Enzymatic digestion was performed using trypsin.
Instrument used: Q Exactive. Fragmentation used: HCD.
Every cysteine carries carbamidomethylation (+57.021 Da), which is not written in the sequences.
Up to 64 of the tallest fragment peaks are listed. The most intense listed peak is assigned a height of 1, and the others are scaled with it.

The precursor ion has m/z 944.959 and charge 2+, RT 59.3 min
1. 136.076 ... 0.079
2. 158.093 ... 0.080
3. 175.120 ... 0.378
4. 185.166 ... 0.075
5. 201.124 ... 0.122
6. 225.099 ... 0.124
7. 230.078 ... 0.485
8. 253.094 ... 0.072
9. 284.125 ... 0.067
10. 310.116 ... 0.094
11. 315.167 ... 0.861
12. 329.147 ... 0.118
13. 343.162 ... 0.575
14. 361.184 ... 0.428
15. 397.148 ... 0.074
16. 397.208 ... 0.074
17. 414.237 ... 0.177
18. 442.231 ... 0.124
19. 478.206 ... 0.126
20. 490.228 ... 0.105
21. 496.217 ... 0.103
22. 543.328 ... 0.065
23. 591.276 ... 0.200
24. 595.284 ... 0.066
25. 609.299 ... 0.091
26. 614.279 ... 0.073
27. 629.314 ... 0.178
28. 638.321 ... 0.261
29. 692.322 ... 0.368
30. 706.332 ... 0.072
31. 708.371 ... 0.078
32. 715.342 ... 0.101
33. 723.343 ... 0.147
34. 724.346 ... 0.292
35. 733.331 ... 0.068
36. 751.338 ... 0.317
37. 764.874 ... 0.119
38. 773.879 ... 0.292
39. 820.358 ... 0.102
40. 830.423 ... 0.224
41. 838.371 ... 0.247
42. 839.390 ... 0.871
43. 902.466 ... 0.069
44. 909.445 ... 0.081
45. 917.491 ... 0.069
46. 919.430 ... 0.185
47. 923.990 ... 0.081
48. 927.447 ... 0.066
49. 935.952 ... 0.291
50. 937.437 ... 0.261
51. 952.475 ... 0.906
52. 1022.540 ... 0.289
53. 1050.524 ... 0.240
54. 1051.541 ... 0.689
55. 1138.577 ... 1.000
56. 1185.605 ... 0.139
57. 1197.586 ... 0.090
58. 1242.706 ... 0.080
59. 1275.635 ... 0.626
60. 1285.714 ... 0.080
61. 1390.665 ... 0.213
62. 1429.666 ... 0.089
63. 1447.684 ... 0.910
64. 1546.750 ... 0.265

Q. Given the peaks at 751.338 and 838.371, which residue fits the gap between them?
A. The gap comes to 87.033. The residue that fits is serine (S), residue mass 87.032.

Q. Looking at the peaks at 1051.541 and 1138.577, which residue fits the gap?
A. Observed difference: 87.036. Matching residue: serine (S). Residue mass: 87.032.

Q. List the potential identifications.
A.
1) GGDIVGDHSVIFTTEGER (99%)

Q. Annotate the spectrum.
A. 175.120 (y1+), 361.184 (y3+), 490.228 (y4+), 591.276 (y5+), 692.322 (y6+), 839.390 (y7+), 952.475 (y8+), 1051.541 (y9+), 1138.577 (y10+), 1275.635 (y11+), 638.321 (y11++), 1390.665 (y12+), 1447.684 (y13+), 724.346 (y13++), 1546.750 (y14+), 773.879 (y14++), 830.423 (y15++), 230.078 (b3+), 343.162 (b4+), 442.231 (b5+), 614.279 (b7+), 751.338 (b8+), 838.371 (b9+), 937.437 (b10+), 1050.524 (b11+), 1197.586 (b12+), 764.874 (b15++), 158.093 (y1-NH3+), 629.314 (y11-H2O++), 1429.666 (y13-H2O+), 715.342 (y13-H2O++), 733.331 (b8-H2O+), 820.358 (b9-H2O+), 919.430 (b10-H2O+), 315.167 (a4+), 414.237 (a5+), 723.343 (a8+), 909.445 (a10+), 935.952 (precursor-H2O++), 225.099 (HS internal), 253.094 (DH internal), 310.116 (GDH internal), 397.148 (GDHS internal)